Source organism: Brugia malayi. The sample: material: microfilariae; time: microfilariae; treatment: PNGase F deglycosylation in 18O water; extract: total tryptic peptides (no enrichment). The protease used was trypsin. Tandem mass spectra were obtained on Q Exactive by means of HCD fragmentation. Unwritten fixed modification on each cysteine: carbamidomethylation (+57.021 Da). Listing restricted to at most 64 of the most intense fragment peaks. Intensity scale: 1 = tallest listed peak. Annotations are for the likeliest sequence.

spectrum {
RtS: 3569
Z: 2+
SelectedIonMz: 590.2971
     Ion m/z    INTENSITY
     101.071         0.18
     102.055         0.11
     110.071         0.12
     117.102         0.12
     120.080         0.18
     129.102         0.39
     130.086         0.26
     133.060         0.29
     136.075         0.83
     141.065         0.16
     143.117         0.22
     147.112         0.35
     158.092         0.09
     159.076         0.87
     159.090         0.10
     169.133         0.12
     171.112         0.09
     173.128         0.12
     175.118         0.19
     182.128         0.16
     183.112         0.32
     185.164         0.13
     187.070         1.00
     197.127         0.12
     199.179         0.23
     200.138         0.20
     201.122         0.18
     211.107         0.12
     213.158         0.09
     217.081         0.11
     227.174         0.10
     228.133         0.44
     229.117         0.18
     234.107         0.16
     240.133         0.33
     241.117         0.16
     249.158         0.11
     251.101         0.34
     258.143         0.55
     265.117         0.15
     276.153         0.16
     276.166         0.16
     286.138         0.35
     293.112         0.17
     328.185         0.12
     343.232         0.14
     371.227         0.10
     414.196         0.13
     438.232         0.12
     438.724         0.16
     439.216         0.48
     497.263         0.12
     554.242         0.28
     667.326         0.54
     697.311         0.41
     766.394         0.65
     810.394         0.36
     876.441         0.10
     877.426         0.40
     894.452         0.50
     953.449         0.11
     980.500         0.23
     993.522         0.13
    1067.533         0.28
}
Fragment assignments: 101.071 is Imm-Q | 102.055 is Imm-E | 129.102 is y1-H2O | 130.086 is y1-NH3 | 136.075 is Imm-Y | 143.117 is internal-AV-CO | 147.112 is y1 | 159.076 is a2 | 171.112 is internal-AV | 185.164 is internal-VL-CO | 187.070 is b2 | 200.138 is internal-VQ-CO | 201.122 is internal-LD-CO | 213.158 is internal-VL | 228.133 is internal-VQ | 229.117 is internal-LD | 258.143 is a3 | 265.117 is internal-YE-CO | 276.153 is y2 | 286.138 is b3 | 293.112 is internal-YE | 328.185 is internal-VLD | 414.196 is b4 | 438.724 is y7-H2O^2 | 439.216 is y3 | 497.263 is y8^2 | 554.242 is y4 | 667.326 is y5 | 766.394 is y6 | 876.441 is y7-H2O | 877.426 is y7-NH3 | 894.452 is y7 | 993.522 is y8
Matches:
* DAVQVLDYEK: very strong
Modified residues: none; Theoretical neutral mass: 1178.5819 Da; Share of listed intensity explained: 65%; Backbone bonds with an ion: 8 of 9; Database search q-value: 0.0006; Measured neutral mass: 1178.580 Da; Order taken from the database: D1-A2